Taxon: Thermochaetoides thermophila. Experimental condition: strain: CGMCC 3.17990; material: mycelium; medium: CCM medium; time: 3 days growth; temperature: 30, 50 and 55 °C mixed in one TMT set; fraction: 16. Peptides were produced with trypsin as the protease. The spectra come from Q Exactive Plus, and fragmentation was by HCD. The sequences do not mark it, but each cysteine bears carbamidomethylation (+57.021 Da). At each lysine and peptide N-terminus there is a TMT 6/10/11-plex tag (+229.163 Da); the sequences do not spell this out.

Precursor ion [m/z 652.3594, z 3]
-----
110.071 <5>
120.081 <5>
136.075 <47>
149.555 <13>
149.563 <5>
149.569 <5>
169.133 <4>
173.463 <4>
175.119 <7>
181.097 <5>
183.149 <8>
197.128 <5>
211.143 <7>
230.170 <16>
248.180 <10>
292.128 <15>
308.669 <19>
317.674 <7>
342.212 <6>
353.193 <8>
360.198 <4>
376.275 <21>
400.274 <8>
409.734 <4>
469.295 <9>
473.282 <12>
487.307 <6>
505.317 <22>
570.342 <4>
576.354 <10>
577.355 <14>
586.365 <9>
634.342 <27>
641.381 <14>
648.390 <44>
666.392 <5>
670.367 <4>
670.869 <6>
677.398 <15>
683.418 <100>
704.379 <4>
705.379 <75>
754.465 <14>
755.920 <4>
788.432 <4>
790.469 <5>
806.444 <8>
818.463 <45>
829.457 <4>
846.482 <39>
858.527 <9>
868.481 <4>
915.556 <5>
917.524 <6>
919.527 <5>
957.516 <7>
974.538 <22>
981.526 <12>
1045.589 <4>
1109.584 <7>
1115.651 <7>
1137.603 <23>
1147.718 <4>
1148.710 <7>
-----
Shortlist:
1) AVSM[+15.9949]ALYQYPILNAR (99%)
PTMs: oxidation on M4
Elemental formula: C86[13C]4H144N21[15N]O24S
Calculated mass: 1954.0549 Da
Protein: Dihydrolipoamide acetyltransferase component of pyruvate dehydrogenase complex (CTHT_0009610, G0S0D3)
Protein's organism: Chaetomium thermophilum
Observed mass: 1954.056 Da
Order not shown by the fragments: A1-V2, N13-A14
Peak annotations: 175.12 y1, 360.20 y3, 473.28 y4, 586.37 y5, 683.42 y6, 342.21 y6^2, 846.48 y7, 974.54 y8, 1137.60 y9, 400.27 b2, 487.31 b3, 634.34 b4, 705.38 b5, 818.46 b6, 981.53 b7, 1109.58 b8, 666.39 y6-NH3, 829.46 y7-NH3, 957.52 y8-NH3, 469.30 b3-H2O, 570.34 b4-CH4SO, 641.38 b5-CH4SO, 754.47 b6-CH4SO, 917.52 b7-CH4SO, 1045.59 b8-CH4SO, 790.47 a6, 183.15 PI-CO internal, 211.14 PI internal, 292.13 YQ internal, 136.08 imm. Y, 230.17 whole tag